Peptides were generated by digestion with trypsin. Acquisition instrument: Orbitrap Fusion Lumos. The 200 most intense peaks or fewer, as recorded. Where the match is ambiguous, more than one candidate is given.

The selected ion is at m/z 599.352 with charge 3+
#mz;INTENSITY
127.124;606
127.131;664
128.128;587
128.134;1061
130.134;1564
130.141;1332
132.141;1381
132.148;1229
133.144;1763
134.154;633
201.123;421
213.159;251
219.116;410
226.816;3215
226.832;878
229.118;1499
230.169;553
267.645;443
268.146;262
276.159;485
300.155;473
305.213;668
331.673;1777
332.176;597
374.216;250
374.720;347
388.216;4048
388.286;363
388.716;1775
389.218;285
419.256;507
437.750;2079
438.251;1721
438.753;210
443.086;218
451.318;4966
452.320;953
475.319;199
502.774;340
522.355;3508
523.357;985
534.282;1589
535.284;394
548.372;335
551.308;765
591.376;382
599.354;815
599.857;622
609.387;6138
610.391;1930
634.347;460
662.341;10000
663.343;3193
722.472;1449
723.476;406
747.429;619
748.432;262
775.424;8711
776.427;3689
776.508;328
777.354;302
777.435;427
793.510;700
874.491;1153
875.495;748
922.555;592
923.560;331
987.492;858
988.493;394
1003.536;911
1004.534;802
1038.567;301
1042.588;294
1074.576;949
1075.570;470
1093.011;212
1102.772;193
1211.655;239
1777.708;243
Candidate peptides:
1. (+304.21)-NDQIVEALSAK(+304.21), probability 99%
Modifications: a TMTpro tag on the N-terminus and a TMTpro tag on K11 | Elemental formula: C66[13C]14H136N16[15N]4O25 | Calculated monoisotopic mass: 1795.0337 Da | Share of listed intensity explained: 73% | Cleavages seen: 10 of 10 | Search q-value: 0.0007 | Protein match: Large ribosomal subunit protein bL12 (rplL, Q6MJ06) | Species: Bdellovibrio bacteriovorus | Observed mass: 1795.034 Da | Specificity: one end was not made by the enzyme | Order not shown by the fragments: none
Fragment matches:
- b3, 662.341
- b4, 775.424
- y3, 609.387
- y1, 451.318
- b4 M+1, 776.427
- y2, 522.355
- b3 M+1, 663.343
- y3 M+1, 610.391
- reporter, 133.144
- b2, 534.282
- reporter, 130.134
- VE internal, 229.118
- y4, 722.472
- reporter, 132.141
- reporter, 130.141
- reporter, 132.148
- b5, 874.491
- reporter, 128.134
- y2 M+1, 523.357
- y1 M+1, 452.320
- b7, 1074.576
- b6, 1003.536
- b6 M+1, 1004.534
- b5 M+1, 875.495
- y5, 793.510
- whole tag, 305.213
- reporter, 127.131
- reporter, 134.154
- a4, 747.429
- reporter, 127.124
- y6, 922.555
- reporter, 128.128
- b1, 419.256
- VEA internal, 300.155
- a3, 634.347
- b4 M+2, 777.435
- LS internal, 201.123
- y4 M+1, 723.476
- b2 M+1, 535.284
- y3-H2O, 591.376
- y6 M+1, 923.560
- a4 M+1, 748.432
- IV internal, 213.159